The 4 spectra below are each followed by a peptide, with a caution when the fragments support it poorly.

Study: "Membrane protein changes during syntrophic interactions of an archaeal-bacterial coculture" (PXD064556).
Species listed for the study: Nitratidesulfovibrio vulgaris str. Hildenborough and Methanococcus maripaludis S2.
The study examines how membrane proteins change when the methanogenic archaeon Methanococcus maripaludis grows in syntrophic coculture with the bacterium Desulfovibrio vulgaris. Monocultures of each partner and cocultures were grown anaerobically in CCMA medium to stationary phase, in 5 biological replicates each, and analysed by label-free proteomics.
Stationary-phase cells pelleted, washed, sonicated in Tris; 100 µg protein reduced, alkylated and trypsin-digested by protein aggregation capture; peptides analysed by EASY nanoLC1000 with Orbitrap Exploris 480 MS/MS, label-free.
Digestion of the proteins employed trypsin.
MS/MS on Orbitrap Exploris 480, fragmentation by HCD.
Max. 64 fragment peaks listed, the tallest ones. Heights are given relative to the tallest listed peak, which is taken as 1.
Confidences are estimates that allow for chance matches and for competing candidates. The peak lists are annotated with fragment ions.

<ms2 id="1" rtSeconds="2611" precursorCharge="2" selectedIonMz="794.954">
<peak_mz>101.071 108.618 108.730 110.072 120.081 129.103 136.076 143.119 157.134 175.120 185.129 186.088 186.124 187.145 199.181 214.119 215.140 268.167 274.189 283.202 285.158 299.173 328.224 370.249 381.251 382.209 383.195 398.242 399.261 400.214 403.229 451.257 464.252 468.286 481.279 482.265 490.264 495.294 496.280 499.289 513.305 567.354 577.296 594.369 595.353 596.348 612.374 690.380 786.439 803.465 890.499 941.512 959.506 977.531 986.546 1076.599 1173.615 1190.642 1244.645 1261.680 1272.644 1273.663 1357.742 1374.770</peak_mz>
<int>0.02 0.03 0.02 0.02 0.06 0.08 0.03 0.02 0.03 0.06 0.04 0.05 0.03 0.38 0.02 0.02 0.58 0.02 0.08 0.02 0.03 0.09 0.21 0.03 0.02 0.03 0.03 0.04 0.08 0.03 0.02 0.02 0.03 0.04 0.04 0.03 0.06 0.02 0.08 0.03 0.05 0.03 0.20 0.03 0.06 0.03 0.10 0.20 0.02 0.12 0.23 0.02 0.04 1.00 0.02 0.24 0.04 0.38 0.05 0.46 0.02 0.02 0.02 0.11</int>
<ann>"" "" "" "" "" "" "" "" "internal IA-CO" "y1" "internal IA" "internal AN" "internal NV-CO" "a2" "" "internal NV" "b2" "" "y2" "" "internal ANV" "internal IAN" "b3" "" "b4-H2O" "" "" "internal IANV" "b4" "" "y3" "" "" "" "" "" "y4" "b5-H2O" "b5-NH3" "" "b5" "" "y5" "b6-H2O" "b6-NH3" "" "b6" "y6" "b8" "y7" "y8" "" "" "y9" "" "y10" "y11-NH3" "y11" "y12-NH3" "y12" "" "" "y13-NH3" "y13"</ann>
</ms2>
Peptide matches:
#1 TLIANVSSLLSSEVR (0.99)
PTMs: none; Bonds covered: 13 of 14; Measured neutral mass: 1587.893 Da

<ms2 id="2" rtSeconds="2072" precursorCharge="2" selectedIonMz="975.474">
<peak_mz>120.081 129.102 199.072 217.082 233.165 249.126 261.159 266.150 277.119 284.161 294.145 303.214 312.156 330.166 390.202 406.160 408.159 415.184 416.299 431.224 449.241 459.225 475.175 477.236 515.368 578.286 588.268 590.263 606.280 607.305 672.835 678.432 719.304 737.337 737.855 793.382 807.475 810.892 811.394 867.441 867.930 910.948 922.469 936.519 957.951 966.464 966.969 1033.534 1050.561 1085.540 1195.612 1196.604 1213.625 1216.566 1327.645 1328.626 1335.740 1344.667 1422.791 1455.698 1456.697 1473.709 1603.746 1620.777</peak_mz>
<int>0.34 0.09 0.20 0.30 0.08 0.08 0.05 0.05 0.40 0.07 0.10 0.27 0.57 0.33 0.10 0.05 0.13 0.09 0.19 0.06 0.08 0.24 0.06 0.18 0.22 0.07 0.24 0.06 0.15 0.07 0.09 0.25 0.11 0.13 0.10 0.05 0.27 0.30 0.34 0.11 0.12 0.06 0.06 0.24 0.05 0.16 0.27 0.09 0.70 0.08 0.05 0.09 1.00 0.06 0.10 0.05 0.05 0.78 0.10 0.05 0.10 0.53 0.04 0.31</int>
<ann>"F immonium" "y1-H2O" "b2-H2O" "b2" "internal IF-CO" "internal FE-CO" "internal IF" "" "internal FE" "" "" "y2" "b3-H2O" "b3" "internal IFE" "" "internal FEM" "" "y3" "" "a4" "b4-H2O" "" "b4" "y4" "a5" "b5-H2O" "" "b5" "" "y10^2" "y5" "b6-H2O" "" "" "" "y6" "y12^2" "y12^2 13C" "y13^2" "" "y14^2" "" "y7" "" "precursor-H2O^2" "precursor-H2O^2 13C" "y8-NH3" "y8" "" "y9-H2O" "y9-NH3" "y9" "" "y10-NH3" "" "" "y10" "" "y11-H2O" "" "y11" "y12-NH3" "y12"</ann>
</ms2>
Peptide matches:
#1 ESIFEMYNEEYVIRK (0.50)
#2 ESIFEMYNEEYVLRK (0.50)
Mass alone cannot separate the I and L versions.
Measured neutral mass: 1948.933 Da

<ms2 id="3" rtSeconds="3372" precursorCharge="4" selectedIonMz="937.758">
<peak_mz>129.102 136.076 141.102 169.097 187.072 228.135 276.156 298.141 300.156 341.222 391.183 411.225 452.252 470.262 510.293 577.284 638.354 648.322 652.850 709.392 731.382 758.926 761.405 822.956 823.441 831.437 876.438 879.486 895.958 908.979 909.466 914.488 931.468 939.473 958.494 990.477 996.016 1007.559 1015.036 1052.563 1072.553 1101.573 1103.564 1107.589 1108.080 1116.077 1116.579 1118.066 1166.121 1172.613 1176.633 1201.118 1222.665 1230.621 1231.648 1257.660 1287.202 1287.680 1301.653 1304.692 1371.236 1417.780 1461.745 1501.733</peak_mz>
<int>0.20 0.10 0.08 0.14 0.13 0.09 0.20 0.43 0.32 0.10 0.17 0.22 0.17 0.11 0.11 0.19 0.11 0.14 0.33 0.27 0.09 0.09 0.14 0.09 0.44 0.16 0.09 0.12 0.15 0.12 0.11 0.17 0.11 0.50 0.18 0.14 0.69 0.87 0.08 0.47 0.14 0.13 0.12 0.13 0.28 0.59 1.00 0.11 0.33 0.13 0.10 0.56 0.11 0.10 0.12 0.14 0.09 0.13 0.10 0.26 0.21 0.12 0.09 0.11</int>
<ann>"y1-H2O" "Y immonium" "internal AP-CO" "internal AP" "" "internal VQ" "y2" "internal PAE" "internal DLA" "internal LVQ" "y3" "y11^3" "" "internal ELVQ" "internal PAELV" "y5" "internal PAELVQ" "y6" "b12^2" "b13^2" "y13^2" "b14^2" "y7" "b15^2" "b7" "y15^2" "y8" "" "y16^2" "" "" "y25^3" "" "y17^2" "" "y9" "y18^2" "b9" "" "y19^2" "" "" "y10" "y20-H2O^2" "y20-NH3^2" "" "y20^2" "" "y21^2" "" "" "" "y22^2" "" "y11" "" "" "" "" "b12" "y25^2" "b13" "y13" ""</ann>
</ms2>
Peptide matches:
#1 KPYLYSAIAPAELVQLISESITEKLNDLASVDEK (0.99)
PTMs: none; Bonds covered: 20 of 33; Measured neutral mass: 3747.003 Da

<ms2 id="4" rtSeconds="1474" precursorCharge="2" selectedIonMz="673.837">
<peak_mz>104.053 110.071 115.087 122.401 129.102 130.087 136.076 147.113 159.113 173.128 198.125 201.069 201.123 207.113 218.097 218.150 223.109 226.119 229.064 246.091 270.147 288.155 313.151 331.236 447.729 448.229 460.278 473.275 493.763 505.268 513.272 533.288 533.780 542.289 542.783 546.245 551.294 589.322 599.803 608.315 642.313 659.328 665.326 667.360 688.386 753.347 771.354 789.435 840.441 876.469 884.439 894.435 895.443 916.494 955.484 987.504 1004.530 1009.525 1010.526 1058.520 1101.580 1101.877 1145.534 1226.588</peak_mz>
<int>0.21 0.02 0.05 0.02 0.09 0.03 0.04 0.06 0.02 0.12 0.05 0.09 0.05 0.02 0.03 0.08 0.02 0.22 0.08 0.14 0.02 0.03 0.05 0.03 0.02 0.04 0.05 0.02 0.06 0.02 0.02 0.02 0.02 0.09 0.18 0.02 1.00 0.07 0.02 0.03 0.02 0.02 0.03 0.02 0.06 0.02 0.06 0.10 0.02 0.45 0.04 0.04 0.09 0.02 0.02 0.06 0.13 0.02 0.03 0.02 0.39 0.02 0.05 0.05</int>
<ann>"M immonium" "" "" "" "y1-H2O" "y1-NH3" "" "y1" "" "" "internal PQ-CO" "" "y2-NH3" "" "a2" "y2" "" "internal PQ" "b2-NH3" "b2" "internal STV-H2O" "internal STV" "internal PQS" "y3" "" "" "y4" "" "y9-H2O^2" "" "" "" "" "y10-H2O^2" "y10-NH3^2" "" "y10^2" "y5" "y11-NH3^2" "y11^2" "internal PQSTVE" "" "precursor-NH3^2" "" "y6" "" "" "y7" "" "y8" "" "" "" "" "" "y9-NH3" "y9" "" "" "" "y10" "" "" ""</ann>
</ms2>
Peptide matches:
#1 MNPQSTVEEIAK (0.99)
PTMs: none; Bonds covered: 11 of 11; Measured neutral mass: 1345.659 Da